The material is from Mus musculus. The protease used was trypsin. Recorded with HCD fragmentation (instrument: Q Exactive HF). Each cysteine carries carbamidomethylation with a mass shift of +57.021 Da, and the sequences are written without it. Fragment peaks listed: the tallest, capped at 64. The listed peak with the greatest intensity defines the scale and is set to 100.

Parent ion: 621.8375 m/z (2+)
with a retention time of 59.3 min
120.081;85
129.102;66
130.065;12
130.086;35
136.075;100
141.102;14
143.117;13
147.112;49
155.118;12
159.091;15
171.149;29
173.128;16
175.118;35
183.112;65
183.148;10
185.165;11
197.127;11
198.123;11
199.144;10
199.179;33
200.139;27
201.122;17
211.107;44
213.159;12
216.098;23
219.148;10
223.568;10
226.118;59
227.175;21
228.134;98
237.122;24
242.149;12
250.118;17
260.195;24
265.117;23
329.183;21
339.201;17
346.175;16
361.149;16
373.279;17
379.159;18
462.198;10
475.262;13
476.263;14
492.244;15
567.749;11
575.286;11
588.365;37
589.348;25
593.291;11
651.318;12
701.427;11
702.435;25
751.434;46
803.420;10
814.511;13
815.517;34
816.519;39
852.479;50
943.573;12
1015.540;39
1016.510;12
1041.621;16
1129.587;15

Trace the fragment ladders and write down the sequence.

The neutral mass is 1241.660 Da for the 2+ precursor at m/z 621.8375.

From a start of water plus a proton (19.018), the y ions read from the C-terminal end:
y1 147.112: +128.094 = K
y2 260.195: +113.083 = L/I
y3 373.279: +113.084 = L/I
y5 588.365: +215.086 = a gap, perhaps N + T, or Q + S
y6 751.434: +163.069 = Y
y7 852.479: +101.045 = T
y8 1015.540: +163.061 = Y
y9 1129.587: +114.047 = N
Gap from the last y ion to MH+: 113.08 = L/I

b-ion ladder, read starting at the N-terminus, from a single proton (1.007):
b2 228.134: +227.127 = a gap, perhaps A + R, or L/I + N, or Q + V
b4 492.244: +264.110 = a gap, perhaps T + Y

From these steps alone: LNYTY<215.086>LLK. I and L are not distinguished.

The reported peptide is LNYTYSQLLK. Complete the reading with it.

215.086: SQ, 215.091 by calculation
Its calculated mass is 1241.666 Da, and the precursor gives 1241.660.

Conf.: 0.99
Explained peaks: 129.102 y1-H2O | 130.086 y1-NH3 | 136.075 Imm-Y | 147.112 y1 | 200.139 a2 | 211.107 b2-NH3 | 228.134 b2 | 260.195 y2 | 329.183 internal SQL | 361.149 internal NYT-H2O | 373.279 y3 | 379.159 internal NYT | 492.244 b4 | 588.365 y5 | 751.434 y6 | 852.479 y7 | 1015.540 y8 | 1129.587 y9